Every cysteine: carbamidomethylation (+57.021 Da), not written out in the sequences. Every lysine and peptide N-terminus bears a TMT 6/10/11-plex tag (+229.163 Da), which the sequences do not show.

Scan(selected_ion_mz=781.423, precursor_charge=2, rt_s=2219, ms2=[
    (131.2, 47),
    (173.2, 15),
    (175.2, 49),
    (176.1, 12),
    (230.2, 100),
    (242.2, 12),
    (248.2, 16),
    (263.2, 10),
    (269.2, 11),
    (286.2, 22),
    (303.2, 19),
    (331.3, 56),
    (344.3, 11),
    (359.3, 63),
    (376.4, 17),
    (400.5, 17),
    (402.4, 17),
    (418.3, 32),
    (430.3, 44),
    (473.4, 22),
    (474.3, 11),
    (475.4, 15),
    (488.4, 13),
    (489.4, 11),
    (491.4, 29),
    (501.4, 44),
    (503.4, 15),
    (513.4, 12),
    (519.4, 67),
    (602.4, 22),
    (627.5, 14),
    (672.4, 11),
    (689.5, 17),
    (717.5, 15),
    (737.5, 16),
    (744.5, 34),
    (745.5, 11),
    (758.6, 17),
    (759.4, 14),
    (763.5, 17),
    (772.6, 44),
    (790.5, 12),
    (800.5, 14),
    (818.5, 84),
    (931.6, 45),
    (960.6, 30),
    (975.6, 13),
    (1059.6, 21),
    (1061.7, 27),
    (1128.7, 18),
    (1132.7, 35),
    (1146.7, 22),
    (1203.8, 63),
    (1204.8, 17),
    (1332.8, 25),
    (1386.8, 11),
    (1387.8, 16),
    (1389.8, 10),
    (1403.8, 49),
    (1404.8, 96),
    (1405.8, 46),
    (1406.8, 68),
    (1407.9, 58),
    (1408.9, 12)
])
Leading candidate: EAATSELQSIQR [0.99]
PTMs: only the fixed ones | Formula: C62[13C]4H113N18[15N]O24 | Bonds covered: 11 of 11 | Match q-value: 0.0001 | Protein match: T-box transcription factor TBX3 (TBX3, O15119) | Residues: 715-726 | Species: Homo sapiens | Observed mass: 1560.831 Da
Ions assigned: 175.2 -> y1; 303.2 -> y2; 503.4 -> y4; 744.5 -> y6; 960.6 -> y8; 1061.7 -> y9; 1132.7 -> y10; 1203.8 -> y11; 359.3 -> b1; 430.3 -> b2; 501.4 -> b3; 602.4 -> b4; 689.5 -> b5; 818.5 -> b6; 931.6 -> b7; 1059.6 -> b8; 1146.7 -> b9; 1387.8 -> b11; 286.2 -> y2-NH3; 672.4 -> b5-NH3; 800.5 -> b6-H2O; 1128.7 -> b9-H2O; 331.3 -> a1; 402.4 -> a2; 473.4 -> a3; 772.6 -> parent-H2O++; 745.5 -> y6 iso1; 1204.8 -> y11 iso1

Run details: Sample: Homo sapiens. Proteins were digested with trypsin. Setup: Orbitrap Fusion, HCD. Fragments were measured at unit resolution, so match them within 0.5 m/z.